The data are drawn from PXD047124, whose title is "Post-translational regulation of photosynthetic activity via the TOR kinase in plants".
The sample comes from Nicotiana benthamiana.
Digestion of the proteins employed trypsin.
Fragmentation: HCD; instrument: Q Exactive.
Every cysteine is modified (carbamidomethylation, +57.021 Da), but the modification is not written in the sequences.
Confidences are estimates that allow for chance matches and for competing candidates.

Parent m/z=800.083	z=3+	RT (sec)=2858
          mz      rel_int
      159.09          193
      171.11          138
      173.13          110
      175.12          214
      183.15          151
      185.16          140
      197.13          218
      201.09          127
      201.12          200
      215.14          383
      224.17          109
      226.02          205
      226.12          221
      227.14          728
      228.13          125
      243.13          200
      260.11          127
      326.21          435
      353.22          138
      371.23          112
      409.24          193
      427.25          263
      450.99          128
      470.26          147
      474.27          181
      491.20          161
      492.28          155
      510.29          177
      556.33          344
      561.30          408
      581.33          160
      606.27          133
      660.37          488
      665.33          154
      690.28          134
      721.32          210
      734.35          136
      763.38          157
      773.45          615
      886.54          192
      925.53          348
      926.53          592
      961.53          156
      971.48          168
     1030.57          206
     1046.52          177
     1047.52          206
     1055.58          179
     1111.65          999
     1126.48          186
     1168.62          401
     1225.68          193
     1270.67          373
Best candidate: [Acetyl]-ALVTTAEVCDANPQLIVSGELR
Assignment confidence: 99%
Modified residues: acetylation on the N-terminus; Matched intensity: 54%; Cleavages seen: 11 of 21; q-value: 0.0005
Annotated peaks:
mz,ion
1111.65,y10
227.14,b2
773.45,y7
660.37,y6
326.21,b3
561.30,y5
215.14,EL-CO internal
556.33,y10²⁺
427.25,b4
226.12,PQ internal
175.12,y1
201.12,VT internal
243.13,EL internal
1225.68,y11
409.24,b4-H2O
886.54,y8
474.27,y4
510.29,b5-H2O
581.33,b6-H2O
201.09,AE internal
260.11,VC internal
173.13,VT-CO internal